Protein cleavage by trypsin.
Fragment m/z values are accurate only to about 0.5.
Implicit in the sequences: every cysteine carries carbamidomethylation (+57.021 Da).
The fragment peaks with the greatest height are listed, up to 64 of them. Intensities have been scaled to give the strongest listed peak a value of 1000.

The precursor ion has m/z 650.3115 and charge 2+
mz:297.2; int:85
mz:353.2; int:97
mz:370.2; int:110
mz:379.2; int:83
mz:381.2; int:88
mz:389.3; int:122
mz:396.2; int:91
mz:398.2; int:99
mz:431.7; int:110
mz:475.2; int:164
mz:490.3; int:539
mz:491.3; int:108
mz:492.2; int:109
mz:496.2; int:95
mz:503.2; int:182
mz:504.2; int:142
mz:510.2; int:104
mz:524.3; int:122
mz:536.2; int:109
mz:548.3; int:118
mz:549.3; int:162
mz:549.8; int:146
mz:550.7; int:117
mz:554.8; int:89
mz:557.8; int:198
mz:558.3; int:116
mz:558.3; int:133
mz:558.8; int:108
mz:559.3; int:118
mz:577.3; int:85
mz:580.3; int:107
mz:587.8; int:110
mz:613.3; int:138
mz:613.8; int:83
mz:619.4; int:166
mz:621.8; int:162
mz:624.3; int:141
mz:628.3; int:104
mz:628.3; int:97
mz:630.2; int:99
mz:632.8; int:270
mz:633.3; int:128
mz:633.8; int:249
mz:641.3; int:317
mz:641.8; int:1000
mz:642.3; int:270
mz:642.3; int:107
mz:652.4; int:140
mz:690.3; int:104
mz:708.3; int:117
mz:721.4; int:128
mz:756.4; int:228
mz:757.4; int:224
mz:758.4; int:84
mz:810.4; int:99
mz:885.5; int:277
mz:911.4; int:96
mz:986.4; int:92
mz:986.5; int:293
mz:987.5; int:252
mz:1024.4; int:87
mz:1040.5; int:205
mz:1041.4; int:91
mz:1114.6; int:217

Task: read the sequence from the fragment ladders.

Precursor m/z 650.3115, charge 2+, neutral mass 1298.608 Da.

y-ion series, C-terminus onward, starting at 19.018 (water plus a proton):
y ion 389.3: +370.3 = unidentified residues
y ion 490.3: +101.0 = T
y ion 619.4: +129.1 = E
y ion 756.4: +137.0 = H
y ion 885.5: +129.1 = E
y ion 986.5: +101.0 = T
y ion 1114.6: +128.1 = K/Q
Taking the last y ion from MH+ leaves 185.0 = possibly A + N, or G + K/Q

Series: b; read from: N-terminus; start: a proton (1.007):
b ion 810.4: +809.4 = unidentified residues
b ion 911.4: +101.0 = T
b ion 1040.5: +129.1 = E
What remains between the final b ion and the whole peptide (MH+, less water)? 241.1 = possibly K/Q + L/I

Combined: [185.0](K/Q)TEHETE[241.1]. These steps give only the mass of each gap.

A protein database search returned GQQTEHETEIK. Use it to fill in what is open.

GQ weighs 185.080, for the gap of 185.0.
IK weighs 241.179, for the gap of 241.1.
The peptide's calculated mass is 1298.610 Da.

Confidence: very strong
Explained peaks: y3+ +EIK 389.3; y4+ +T 490.3; y5+ +E 619.4; y6+ +H 756.4; y7+ +E 885.5; y8+ +T 986.5; y9+ +Q 1114.6; y9++ 557.8; y10++ +Q 621.8; b7+ 810.4; b8+ +T 911.4; b9+ +E 1040.5; b3-NH3+ 297.2; b4-NH3+ 398.2; precursor-H2O++ 641.3; y4+ isotope 491.3; b9+ isotope 1041.4